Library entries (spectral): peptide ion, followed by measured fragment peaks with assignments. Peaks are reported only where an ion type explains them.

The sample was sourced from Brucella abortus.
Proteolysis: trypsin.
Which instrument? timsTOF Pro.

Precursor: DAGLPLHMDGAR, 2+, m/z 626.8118
244.09:115 b(3)
303.18:48 y(3)
343.66:75 y(6)^2
400.20:43 y(7)^2
505.27:109 y(9)^2
533.77:58 y(10)^2
549.24:92 y(5)
569.30:53 y(11)^2
896.44:1000 y(8)
1252.62:664 prec
Estimated confidence: 0.99

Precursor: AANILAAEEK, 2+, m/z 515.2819
257.12:184 b(3)
276.15:178 y(2)
330.13:191 internal-AEE
370.21:61 b(4)
387.19:120 y(3)-H2O
405.20:74 y(3)
412.26:73 internal-ANIL
466.27:84 b(5)-NH3
476.23:403 y(4)
483.29:44 b(5)
506.76:50 prec-NH3^2
547.27:835 y(5)
554.32:44 b(6)
660.36:1000 y(6)
773.44:174 y(7)
887.49:107 y(8)
958.52:81 y(9)
Estimated confidence: 0.99